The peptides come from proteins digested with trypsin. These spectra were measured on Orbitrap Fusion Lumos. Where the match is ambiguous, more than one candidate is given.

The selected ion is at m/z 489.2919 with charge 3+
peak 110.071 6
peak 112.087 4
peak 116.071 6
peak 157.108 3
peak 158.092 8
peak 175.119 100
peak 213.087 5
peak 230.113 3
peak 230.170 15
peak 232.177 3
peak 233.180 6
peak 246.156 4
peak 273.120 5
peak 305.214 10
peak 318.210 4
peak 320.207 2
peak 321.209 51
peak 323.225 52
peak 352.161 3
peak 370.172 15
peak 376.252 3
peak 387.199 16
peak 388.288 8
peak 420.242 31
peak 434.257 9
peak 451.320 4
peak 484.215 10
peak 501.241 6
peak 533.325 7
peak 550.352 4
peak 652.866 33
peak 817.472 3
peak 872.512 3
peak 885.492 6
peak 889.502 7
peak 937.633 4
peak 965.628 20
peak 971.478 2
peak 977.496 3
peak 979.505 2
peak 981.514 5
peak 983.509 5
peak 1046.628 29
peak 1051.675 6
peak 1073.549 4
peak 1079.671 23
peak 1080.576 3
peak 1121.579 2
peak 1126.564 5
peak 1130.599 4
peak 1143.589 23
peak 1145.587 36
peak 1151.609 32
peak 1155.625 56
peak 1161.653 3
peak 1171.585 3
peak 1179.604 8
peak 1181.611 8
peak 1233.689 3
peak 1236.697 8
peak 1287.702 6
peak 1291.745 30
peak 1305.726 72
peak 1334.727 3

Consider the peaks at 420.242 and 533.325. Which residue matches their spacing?
The gap equals 113.083 and corresponds to leucine or isoleucine (L/I), which has a residue mass of 113.084.

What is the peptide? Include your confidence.
[TMTpro]-DLK[TMTpro]NPDR
ID confidence: 99%

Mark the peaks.
112.09 immonium R-NH3; 157.11 y1-H2O; 158.09 y1-NH3; 175.12 y1; 273.12 y2-NH3; 305.21 intact tag; 370.17 y3-NH3; 387.20 y3; 420.24 b1; 484.22 y4-NH3; 501.24 y4; 533.33 b2; 937.63 a3; 965.63 b3; 1046.63 y6; 1051.68 a4; 1079.67 b4; 1291.75 b6

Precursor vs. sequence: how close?
-0.5 ppm, based on a calculated m/z of 489.2921.